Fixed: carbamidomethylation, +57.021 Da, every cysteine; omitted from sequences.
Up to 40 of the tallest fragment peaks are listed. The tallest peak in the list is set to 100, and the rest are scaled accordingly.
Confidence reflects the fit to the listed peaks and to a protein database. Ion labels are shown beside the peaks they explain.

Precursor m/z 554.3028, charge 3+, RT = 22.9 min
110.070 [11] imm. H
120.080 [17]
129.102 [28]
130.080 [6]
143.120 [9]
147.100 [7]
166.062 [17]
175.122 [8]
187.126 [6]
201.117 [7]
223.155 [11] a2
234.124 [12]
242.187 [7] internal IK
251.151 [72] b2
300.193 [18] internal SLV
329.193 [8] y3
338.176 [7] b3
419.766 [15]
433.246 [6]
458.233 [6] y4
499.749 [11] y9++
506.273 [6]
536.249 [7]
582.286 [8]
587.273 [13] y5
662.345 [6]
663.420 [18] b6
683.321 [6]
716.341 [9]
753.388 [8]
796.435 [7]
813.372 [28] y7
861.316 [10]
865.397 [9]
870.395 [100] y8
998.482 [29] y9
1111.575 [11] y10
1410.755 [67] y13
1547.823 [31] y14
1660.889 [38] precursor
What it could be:
1. LHSLVIKGPEEEGPR: 0.99
Molecular formula: C73H121N21O23
Theoretical neutral mass: 1659.8944 Da
Error: -4.7 ppm
Intensity explained: 69%
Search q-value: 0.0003
Protein match: PITH domain-containing protein (E5676_scaffold456G001340, A0A5D3D4D2)
Taxon: Cucumis melo
Neutral mass: 1659.887 Da
Order not fixed by the main ion series: L4-V5, P9-E10, G13-R15

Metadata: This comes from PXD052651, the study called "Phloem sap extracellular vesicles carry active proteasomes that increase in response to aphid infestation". The analysed material came from Cucumis melo var. momordica. Recorded for this sample: material: phloem sap extracellular vesicles. The sample was digested using trypsin. Acquisition instrument: TripleTOF 5600.